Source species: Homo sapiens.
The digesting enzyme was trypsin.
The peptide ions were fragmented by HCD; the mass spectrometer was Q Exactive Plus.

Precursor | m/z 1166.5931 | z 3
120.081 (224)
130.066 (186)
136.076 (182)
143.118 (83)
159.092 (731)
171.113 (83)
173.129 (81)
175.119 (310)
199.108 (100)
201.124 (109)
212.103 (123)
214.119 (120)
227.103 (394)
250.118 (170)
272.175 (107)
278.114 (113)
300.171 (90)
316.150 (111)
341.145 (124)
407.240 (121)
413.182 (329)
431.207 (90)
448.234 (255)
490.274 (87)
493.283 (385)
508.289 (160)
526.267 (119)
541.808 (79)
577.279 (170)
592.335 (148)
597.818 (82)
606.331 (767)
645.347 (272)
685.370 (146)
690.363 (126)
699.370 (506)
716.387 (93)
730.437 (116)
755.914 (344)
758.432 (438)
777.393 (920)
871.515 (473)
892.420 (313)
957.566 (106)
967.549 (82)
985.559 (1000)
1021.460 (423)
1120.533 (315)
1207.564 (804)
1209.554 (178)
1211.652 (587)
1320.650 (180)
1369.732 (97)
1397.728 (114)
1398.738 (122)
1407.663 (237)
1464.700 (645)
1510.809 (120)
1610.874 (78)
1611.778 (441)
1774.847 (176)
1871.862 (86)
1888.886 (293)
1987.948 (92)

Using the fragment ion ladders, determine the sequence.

Charge 3+ and m/z 1166.5931 put the neutral mass of the precursor at 3496.757 Da.

Series: y; read from: C-terminus; start: water plus a proton (19.018):
y1 175.119: +156.101 = R
y3 448.234: +273.115 = a gap that may be C(+57.02) + L/I, or S + W (this step gives no order)
y4 577.279: +129.045 = E
y5 690.363: +113.084 = L/I
y6 777.393: +87.030 = S
y7 892.420: +115.027 = D
y8 1021.460: +129.040 = E
y9 1120.533: +99.073 = V
y10 1207.564: +87.031 = S
y11 1320.650: +113.086 = L/I
y13 1464.700: +144.050 = a gap that may be G + S (this step gives no order)
y14 1611.778: +147.078 = F
y15 1774.847: +163.069 = Y
y16 1888.886: +114.039 = N
y17 1987.948: +99.062 = V
From the final y ion to the whole peptide (MH+): 1509.82 = a gap that this step does not resolve

b series | from N-terminus | start H+ (1.007):
b2 171.113: +170.106 = a gap that may be A + V, or G + L/I (this step gives no order)
b4 407.240: +236.127 = a gap that may be H + V (this step gives no order)
b5 508.289: +101.049 = T
b6 645.347: +137.058 = H
b7 758.432: +113.085 = L/I
b8 871.515: +113.083 = L/I
b9 985.559: +114.044 = N
b11 1211.652: +226.093 = a gap that may be E + P (this step gives no order)
b12 1397.728: +186.076 = W
b13 1510.809: +113.081 = L/I

Putting the steps together: (170.106 Da)(236.127 Da)THLLN(226.093 Da)WLVNYF(144.050 Da)LSVEDSLE(273.115 Da)R. This is not a full sequence. L = Leu or Ile.

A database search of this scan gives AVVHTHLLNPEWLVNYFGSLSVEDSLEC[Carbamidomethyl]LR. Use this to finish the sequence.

170.106 = AV (calculated 170.106)
236.127 = VH (calculated 236.127)
226.093 = PE (calculated 226.095)
144.050 = GS (calculated 144.053)
273.115 = C[Carbamidomethyl]L (calculated 273.115)
Calculated mass 3496.745 Da; observed 3496.757 Da.

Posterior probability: 99%
Labelled peaks: 175.12 y1, 448.23 y3, 577.28 y4, 690.36 y5, 777.39 y6, 892.42 y7, 1021.46 y8, 1120.53 y9, 1207.56 y10, 1320.65 y11, 1464.70 y13, 1611.78 y14, 1774.85 y15, 1888.89 y16, 1987.95 y17, 171.11 b2, 407.24 b4, 508.29 b5, 645.35 b6, 758.43 b7, 871.52 b8, 985.56 b9, 493.28 b9^2, 541.81 b10^2, 1211.65 b11, 606.33 b11^2, 1397.73 b12, 699.37 b12^2, 1510.81 b13, 755.91 b13^2, 431.21 y3-NH3, 1871.86 y16-NH3, 490.27 b5-H2O, 967.55 b9-H2O, 597.82 b11-NH3^2, 143.12 a2, 730.44 a7, 957.57 a9, 1369.73 a12, 173.13 SL-CO internal, 199.11 PE-CO internal, 201.12 SL internal, 212.10 NP internal, 214.12 VN internal, 227.10 PE internal, 250.12 NY-CO internal, 272.18 WL-CO internal, 278.11 NY internal, 300.17 WL internal, 316.15 SVE internal, 341.15 NPE internal, 413.18 PEW internal, 526.27 PEWL internal, 120.08 imm F, 136.08 imm Y, 159.09 imm W, 1398.74 b12 M+1